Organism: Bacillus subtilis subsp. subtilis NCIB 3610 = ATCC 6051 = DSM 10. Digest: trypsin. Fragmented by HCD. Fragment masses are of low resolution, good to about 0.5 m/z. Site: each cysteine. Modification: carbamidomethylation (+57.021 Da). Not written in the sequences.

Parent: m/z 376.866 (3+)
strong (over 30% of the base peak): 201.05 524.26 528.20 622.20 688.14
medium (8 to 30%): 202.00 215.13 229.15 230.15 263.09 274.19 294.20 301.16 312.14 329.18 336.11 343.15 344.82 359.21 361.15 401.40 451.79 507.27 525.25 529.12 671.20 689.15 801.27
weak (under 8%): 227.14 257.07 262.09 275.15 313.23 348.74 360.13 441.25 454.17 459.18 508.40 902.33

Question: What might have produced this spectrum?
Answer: ILTICSEHR
Certainty: high

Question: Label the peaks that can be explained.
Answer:
y5 688.14
y4 528.20
y2 312.14
y5 iso1 689.15
b6 2+ or y5 2+ 344.82
y6 801.27
b5 2+ 301.16
y5 3+ 230.15
y6 2+ 401.40
y5-NH3 671.20
y7 2+ 451.79
y4 iso1 529.12
b2 227.14
b4 441.25
y7 902.33